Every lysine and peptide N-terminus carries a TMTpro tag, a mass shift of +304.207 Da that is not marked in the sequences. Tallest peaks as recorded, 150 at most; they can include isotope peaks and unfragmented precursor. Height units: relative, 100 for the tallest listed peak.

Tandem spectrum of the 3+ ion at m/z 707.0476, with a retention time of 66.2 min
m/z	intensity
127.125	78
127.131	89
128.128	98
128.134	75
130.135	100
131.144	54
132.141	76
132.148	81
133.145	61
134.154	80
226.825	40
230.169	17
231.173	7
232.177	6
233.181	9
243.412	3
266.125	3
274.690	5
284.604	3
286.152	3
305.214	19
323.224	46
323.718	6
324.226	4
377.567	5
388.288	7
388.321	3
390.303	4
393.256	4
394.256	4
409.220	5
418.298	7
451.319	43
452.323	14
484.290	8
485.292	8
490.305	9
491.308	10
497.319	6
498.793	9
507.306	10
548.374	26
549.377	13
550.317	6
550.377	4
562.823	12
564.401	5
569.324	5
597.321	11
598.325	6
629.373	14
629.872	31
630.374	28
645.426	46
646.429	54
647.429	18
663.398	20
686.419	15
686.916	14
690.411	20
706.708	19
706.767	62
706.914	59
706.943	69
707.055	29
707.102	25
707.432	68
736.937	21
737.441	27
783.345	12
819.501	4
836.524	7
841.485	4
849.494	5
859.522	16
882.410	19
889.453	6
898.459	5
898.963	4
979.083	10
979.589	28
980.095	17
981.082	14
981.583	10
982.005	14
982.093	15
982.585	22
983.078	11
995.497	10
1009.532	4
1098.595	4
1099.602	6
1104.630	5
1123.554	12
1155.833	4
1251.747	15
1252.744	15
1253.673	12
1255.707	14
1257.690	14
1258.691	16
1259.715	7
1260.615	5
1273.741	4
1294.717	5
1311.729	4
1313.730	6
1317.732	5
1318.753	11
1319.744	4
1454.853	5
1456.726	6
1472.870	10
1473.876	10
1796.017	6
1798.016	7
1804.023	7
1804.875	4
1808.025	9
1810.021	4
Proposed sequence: SGTLPVHQIVGMGEAYR
Probability correct: 90%
Modifications: only the fixed ones; Intensity explained: 40%; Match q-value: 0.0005
What each peak is: y3 409.220 | y7 783.345 | y8 882.410 | y9 995.497 | y10 1123.554 | y11 1260.615 | y13 1456.726 | b3 550.317 | b4 663.398 | b6 859.522 | b7 2+ 498.793 | b8 2+ 562.823 | whole tag 305.214 | tag reporter 127.125 | tag reporter 127.131 | tag reporter 128.128 | tag reporter 128.134 | tag reporter 130.135 | tag reporter 131.144 | tag reporter 132.141 | tag reporter 132.148 | tag reporter 133.145 | tag reporter 134.154

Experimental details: Cleavage enzyme: trypsin. Instrument: Orbitrap Fusion Lumos.